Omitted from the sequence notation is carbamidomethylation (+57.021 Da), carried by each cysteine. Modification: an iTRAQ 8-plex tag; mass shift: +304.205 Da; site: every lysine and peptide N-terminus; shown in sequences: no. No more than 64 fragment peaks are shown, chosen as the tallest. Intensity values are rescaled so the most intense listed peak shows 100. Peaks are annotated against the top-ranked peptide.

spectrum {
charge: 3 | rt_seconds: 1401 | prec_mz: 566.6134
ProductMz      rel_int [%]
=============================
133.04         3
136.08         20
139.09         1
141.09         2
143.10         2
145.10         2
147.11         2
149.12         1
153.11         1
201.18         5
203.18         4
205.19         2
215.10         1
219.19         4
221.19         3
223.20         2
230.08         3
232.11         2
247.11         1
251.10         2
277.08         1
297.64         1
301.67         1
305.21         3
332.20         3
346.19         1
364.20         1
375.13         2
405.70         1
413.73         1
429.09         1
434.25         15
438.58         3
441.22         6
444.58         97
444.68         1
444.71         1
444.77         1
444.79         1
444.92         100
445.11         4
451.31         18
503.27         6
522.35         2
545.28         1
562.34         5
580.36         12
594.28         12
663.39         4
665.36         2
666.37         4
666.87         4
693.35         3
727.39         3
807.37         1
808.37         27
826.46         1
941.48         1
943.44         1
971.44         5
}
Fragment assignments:
- 808.37: b4
- 136.08: Y immonium
- 451.31: y1
- 434.25: b1
- 594.28: b2
- 580.36: y2
- 562.34: y2-H2O
- 971.44: b5
- 663.39: y3-CH4SO
- 693.35: b3
- 727.39: y3
- 305.21: tag ion
- 133.04: C(cam) immonium
- 332.20: y3-CH4SO 2+
- 375.13: internal-CVD
- 665.36: a3
- 943.44: a5
- 545.28: precursor-CH4SO 3+
- 364.20: y3 2+
- 826.46: y4-CH4SO
- 941.48: y5-CH4SO
ID: ECVDYM[Oxidation]EK, 99%
Molecular formula: C58[13C]14H116N16[15N]2O24S2
Matched intensity: 33%
Measured neutral mass: 1696.818 Da
Residues whose order the peaks leave open: none

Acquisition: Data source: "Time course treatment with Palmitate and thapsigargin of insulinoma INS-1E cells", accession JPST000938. Sample source (organism): Rattus rattus. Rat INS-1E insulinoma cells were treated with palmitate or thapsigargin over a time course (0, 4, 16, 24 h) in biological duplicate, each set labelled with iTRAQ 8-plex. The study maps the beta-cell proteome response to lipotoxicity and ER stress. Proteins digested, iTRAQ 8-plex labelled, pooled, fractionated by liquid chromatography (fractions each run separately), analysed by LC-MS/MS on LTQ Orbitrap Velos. Digestion: trypsin. The instrument was LTQ Orbitrap Velos, and the fragmentation method was HCD.